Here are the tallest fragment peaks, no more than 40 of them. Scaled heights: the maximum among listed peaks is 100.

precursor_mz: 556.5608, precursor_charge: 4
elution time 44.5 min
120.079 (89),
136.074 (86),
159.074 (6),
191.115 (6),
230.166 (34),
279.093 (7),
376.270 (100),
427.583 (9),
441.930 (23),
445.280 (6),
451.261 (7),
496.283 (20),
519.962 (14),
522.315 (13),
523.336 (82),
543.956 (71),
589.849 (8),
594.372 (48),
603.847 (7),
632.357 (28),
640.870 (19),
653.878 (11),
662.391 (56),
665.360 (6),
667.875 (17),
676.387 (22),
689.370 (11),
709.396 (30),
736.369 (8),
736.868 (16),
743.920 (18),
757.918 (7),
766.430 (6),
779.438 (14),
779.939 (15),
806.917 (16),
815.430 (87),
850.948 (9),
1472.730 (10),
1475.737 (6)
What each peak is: y1 376.270, y2 523.336, y3 594.372, y4 709.396, b7++ 640.870, b7+++ 427.583, b8++ 676.387, b8+++ 451.261, b9++ 757.918, b10++ 815.430, b10+++ 543.956, b11++ 850.948, b3-NH3++ 445.280, b5-NH3++ 522.315, b6-NH3++ 603.847, b7-NH3++ 632.357, b8-NH3++ 667.875, b10-NH3++ 806.917, int. YD 279.093, imm F 120.079, imm Y 136.074, tag ion 230.166
Top candidate: (tmt)-YK(tmt)RPGYGAYDAFK(tmt)
Chance of being right: 0.99
Could also be: nothing close
Modified residues: a TMT 6/10/11-plex tag on the N-terminus, a TMT 6/10/11-plex tag on K2 and a TMT 6/10/11-plex tag on K13
Molecular formula: C97[13C]12H162N21[15N]3O25
Explained intensity: 76%
Source protein: Eukaryotic translation initiation factor 2 subunit 1 (Eif2s1, Q6ZWX6)
Location: 142-154
Organism: Mus musculus
Observed mass: 2222.214 Da
Order not fixed by the main ion series: Y1-G7

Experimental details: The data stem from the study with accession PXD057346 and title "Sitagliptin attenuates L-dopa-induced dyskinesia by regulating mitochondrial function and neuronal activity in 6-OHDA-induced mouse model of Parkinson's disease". Sample organism: Mus musculus. Conditions of this sample: run type: fraction series; material: striatum; mixed conditions: vehicle + L-dopa and sitagliptin + L-dopa; fraction: fraction 01. Cleavage enzyme: trypsin. Acquisition: HCD on Orbitrap Exploris 240.